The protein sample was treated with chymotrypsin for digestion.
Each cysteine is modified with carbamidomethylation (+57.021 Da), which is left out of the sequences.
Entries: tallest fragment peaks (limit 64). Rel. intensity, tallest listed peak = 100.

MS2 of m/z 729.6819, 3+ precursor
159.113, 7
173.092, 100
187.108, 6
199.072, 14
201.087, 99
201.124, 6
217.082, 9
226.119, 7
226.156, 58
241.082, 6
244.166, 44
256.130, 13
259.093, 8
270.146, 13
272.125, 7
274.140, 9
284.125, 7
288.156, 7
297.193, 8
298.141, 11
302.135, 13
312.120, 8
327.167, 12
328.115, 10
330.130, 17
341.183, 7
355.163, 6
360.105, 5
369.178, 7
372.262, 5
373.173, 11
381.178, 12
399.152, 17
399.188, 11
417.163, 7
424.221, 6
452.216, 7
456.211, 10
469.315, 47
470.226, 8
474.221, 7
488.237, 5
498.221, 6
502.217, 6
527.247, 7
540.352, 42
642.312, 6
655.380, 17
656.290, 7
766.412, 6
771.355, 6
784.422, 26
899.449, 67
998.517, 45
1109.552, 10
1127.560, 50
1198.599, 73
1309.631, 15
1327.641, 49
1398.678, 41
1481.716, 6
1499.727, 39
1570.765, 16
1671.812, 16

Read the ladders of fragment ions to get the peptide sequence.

The precursor sits at m/z 729.6819 with charge 3+, so the neutral mass is 2186.024 Da.

From a start of water plus a proton (19.018), the y ions read from the C-terminal end:
y2 244.166: +225.148 = a gap, perhaps K + P
y3 372.262: +128.096 = K
y4 469.315: +97.053 = P
y5 540.352: +71.037 = A
y6 655.380: +115.028 = D
y7 784.422: +129.042 = E
y8 899.449: +115.027 = D
y9 998.517: +99.068 = V
y10 1127.560: +129.043 = E
y11 1198.599: +71.039 = A
y12 1327.641: +129.042 = E
y13 1398.678: +71.037 = A
y14 1499.727: +101.049 = T
y15 1570.765: +71.038 = A
y16 1671.812: +101.047 = T
Going from the last y ion to the whole peptide (MH+): 515.22 = residues left unassigned

The b-ion series, read from the N-terminus, with a start of 1.007 (one proton):
b2 201.087: +200.080 = a gap, perhaps A + E
b3 330.130: +129.043 = E
b4 417.163: +87.033 = S

Joining the ladders at b 417.163 and y 1671.812: 99.06 = V

These steps get as far as <200.080>ESVTATAEAEVDEDAPK<225.148>, leaving the gaps open.

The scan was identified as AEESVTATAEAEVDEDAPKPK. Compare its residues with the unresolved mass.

200.080 Da is AE, whose residues add up to 200.080.
225.148 Da is PK, whose residues add up to 225.148.
Whole peptide: calculated 2186.023 Da, measured 2186.024.

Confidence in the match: 0.99
Identified fragments: SV-CO internal = 159.11, a2 = 173.09, SV internal = 187.11, ES-H2O internal = 199.07, b2 = 201.09, VT internal = 201.12, ES internal = 217.08, y2-H2O = 226.16, EE-H2O internal = 241.08, y2 = 244.17, TAT-H2O internal = 256.13, EE internal = 259.09, SVT-H2O internal = 270.15, AEA internal = 272.13, TAT internal = 274.14, DAP internal = 284.13, SVT internal = 288.16, APK internal = 297.19, a3 = 302.14, b3-H2O = 312.12, b3 = 330.13, DED internal = 360.11, y3 = 372.26, ATAE internal = 373.17, b4-H2O = 399.15, b4 = 417.16, y4 = 469.32, b5-H2O = 498.22, y5 = 540.35, y6 = 655.38, y7-H2O = 766.41, b8-H2O = 771.36, y7 = 784.42, y8 = 899.45, y9 = 998.52, y10-H2O = 1109.55, y10 = 1127.56, y11 = 1198.60, y12-H2O = 1309.63, y12 = 1327.64, y13 = 1398.68, y14-H2O = 1481.72, y14 = 1499.73, y15 = 1570.77, y16 = 1671.81